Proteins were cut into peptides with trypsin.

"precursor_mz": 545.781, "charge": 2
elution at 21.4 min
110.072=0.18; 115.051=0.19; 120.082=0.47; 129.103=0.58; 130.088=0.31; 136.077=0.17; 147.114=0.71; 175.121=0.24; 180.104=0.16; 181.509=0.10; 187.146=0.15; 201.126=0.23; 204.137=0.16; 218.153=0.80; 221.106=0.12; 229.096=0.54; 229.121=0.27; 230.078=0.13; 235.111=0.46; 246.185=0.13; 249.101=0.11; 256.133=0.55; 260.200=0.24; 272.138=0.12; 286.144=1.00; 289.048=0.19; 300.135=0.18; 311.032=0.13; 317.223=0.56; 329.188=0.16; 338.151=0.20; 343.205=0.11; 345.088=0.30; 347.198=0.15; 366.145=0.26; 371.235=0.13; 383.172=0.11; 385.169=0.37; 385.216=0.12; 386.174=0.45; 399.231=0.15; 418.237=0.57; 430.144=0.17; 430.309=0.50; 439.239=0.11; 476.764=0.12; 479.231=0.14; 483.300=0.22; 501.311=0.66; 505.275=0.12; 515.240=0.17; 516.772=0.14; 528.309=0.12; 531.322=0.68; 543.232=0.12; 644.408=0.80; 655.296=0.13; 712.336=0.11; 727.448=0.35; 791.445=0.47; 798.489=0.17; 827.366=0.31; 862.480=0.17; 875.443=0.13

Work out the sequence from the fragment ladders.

Precursor: m/z 545.781; charge: 2+; neutral mass: 1089.547 Da.

y ions in order from the C-terminus, measured from water plus a proton (19.018):
y1 147.114: +128.096 = K
y2 218.153: +71.039 = A
y3 347.198: +129.045 = E
y4 418.237: +71.039 = A
y5 531.322: +113.085 = L/I
y6 644.408: +113.086 = L/I
y7 791.445: +147.037 = M(+15.99)
y8 862.480: +71.035 = A
From the final y ion to the whole peptide (MH+): 228.07 = a gap, perhaps M + P, or N + N

With a proton (1.007) as the starting point, the b ladder from the N-terminus reads:
b? 115.051: +114.044 = tentatively N, or G + G
b? 229.096: +114.045 = N
b? 300.135: +71.039 = A

So far the sequence reads <gap 114.044>NAM[+15.9949]LLAEAK, with masses in place of the unread parts. Read L as L or I.

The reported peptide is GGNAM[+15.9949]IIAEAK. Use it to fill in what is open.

- GG: calculated 114.043, observed 114.044
Calculated mass 1089.549 Da; observed 1089.547 Da.

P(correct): 99%
What each peak is:
| m/z | ion |
|---|---|
| 115.051 | b2 |
| 129.103 | y1-H2O |
| 130.088 | y1-NH3 |
| 147.114 | y1 |
| 201.126 | y2-NH3 |
| 218.153 | y2 |
| 229.096 | b3 |
| 272.138 | a4 |
| 300.135 | b4 |
| 329.188 | y3-H2O |
| 347.198 | y3 |
| 383.172 | b5-CH4SO |
| 385.216 | internal IAEA |
| 418.237 | y4 |
| 430.144 | b5-NH3 |
| 531.322 | y5 |
| 543.232 | b6-NH3 |
| 644.408 | y6 |
| 727.448 | y7-CH4SO |
| 791.445 | y7 |
| 798.489 | y8-CH4SO |
| 862.480 | y8 |